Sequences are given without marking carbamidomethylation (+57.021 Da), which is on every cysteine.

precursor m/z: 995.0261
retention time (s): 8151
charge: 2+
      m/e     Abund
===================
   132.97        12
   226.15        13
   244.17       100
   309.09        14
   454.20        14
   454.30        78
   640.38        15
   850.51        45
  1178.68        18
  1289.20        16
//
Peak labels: {"y(2)-H2O": 226.15, "y(2)": 244.17, "internal-PSGPD": 454.20, "y(4)": 454.30, "y(5)": 640.38, "y(7)": 850.51, "y(10)": 1178.68}
Top hit: SGPSGPDNVQSLPLWPLPK [highly likely]
Mods: none
Elemental formula: C91H141N23O27
Calculated monoisotopic mass: 1988.0367 Da
Bonds covered: 5 of 18
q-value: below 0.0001
Source protein: Homeobox protein TGIF2LX (TGIF2LX, Q8IUE1)
Residues: 146-164
Taxon: Homo sapiens

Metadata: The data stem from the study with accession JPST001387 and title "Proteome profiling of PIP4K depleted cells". Derived from Homo sapiens. Sample details: strain: U2OS; material: cells. Enzyme: trypsin. Run on Q Exactive.